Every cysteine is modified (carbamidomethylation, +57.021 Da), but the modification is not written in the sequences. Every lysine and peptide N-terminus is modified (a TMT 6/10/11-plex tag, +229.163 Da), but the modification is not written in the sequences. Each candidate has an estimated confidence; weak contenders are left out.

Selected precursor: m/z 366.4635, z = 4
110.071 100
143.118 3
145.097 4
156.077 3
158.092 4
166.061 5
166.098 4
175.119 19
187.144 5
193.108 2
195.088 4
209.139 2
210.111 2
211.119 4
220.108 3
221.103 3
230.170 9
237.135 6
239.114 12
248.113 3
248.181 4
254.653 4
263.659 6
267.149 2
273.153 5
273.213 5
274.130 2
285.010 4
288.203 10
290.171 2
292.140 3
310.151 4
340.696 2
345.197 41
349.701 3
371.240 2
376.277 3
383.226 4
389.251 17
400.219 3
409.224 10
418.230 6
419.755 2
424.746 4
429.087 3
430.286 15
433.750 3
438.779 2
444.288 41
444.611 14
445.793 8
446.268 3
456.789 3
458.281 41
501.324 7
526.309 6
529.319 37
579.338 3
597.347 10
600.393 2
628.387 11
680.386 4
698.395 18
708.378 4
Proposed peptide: DLAVHTAHTLR, firm, 99%
Theoretical neutral mass: 1461.8255 Da | Error: -0.4 ppm | Matched intensity: 75% | Cleavages seen: 10 of 10 | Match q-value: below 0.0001 | Protein match: Alanyl-tRNA editing protein Aarsd1 (Aarsd1, Q5XI97)
Interpreted peaks: 175.12: y1+; 288.20: y2+; 389.25: y3+; 526.31: y4+; 263.66: y4++; 597.35: y5+; 698.40: y6+; 349.70: y6++; 418.23: y7++; 345.20: b1+; 458.28: b2+; 529.32: b3+; 628.39: b4+; 383.23: b5++; 433.75: b6++; 158.09: y1-NH3+; 371.24: y3-H2O+; 254.65: y4-H2O++; 579.34: y5-H2O+; 290.17: y5-H2O++; 680.39: y6-H2O+; 340.70: y6-H2O++; 409.22: y7-H2O++; 424.75: b6-H2O++; 430.29: a2+; 501.32: a3+; 600.39: a4+; 209.14: internal-VH-CO; 211.12: internal-HT-CO; 221.10: internal-HT-H2O; 237.14: internal-VH; 239.11: internal-HT; 292.14: internal-HTA-H2O; 310.15: internal-HTA; 110.07: H immonium; 230.17: tag ion

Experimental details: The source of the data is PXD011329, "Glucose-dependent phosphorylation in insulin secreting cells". Sampled organism(s): Rattus norvegicus. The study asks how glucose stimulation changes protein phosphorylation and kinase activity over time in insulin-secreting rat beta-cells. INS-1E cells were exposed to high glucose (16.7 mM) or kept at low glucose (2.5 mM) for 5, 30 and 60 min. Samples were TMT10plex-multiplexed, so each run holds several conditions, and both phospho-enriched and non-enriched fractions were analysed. The sample: strain: INS-1E; material: cell lysate; medium: Krebs-Ringer bicarbonate HEPES buffer; multiplexed conditions: high glucose 16.7 mM and low glucose 2.5 mM at 5, 30 and 60 min. The proteins were cleaved with trypsin. Analysis was carried out on LTQ Orbitrap Elite.